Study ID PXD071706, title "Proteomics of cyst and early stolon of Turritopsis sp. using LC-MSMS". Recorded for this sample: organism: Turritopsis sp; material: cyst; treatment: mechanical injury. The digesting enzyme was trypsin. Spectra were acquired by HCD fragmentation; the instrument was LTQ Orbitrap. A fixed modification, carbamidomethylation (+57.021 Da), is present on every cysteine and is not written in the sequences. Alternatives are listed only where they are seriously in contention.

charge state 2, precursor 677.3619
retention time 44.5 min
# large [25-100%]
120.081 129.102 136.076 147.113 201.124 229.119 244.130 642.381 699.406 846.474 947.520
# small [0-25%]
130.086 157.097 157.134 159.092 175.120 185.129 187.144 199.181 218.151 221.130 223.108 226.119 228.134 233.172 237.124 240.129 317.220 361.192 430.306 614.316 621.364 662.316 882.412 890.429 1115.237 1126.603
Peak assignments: 147.113: y1, 218.151: y2, 317.220: y3, 430.306: y4, 642.381: y6, 699.406: y7, 846.474: y8, 947.520: y9, 157.097: b2, 244.130: b3, 130.086: y1-NH3, 201.124: y2-NH3, 226.119: b3-H2O, 129.102: a2, 229.119: int. DI, 120.081: imm(F), 136.076: imm(Y)
Proposed peptides:
#1 GVSYTFGPDIVAK (99%)
Calculated monoisotopic mass: 1352.6976 Da; Precursor error: +8.6 ppm; Share of listed intensity explained: 68%; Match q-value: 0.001; Observed mass: 1352.709 Da